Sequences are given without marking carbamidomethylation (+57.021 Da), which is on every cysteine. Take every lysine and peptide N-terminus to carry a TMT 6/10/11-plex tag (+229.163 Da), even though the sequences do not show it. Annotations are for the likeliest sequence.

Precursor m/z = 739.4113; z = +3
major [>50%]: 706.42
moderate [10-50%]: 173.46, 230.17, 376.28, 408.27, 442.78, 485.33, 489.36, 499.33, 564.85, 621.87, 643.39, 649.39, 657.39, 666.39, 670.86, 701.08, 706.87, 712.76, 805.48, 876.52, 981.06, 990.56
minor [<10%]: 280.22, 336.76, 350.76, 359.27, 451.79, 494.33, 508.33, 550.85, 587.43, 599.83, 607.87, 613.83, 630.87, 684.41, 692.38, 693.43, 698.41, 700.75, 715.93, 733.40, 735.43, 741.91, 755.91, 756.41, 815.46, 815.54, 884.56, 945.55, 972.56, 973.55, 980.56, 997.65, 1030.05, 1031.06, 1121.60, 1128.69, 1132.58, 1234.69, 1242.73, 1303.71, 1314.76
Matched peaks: y1 +K 376.28; y2 +L 489.36; y3 +C 649.39; y4 +G 706.42; y5 +V 805.48; y6 +A 876.52; y7 +N 990.56; y8 +M 1121.60; y9 +L 1234.69; b1 +K 587.43; b2++ +I 350.76; b3 +D 815.54; b3++ 408.27; b6++ +S[Phospho]LM 613.83; b7++ +N 670.86; b9++ +AV 755.91; y10-H3PO4 1303.71; b4-H3PO4 884.56; b4-H3PO4++ 442.78; b5-H3PO4 997.65; b5-H3PO4++ 499.33; b6-H3PO4 1128.69; b6-H3PO4++ 564.85; b7-H3PO4 1242.73; b7-H3PO4++ 621.87; b8-H3PO4++ 657.39; b10-H3PO4++ 735.43; parent-H2O+++ 733.40; tag ion 230.17; b9++ isotope 756.41
ID: KIDS[Phospho]LMNAVGCLK
Confidence: 99%
PTMs: phosphorylation on S4
Chemical formula: C85[13C]12H170N20[15N]3O28PS2
Protein match: Outer dense fiber protein 2 (ODF2, Q5BJF6)
Precursor neutral mass: 2215.212 Da

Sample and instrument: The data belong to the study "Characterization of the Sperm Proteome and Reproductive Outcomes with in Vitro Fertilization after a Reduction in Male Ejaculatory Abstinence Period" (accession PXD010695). This one is from Homo sapiens. Sample conditions: material: sperm from semen; clinical group: normal. Protease for the digest: trypsin. Spectra from Orbitrap Fusion, fragmentation method HCD.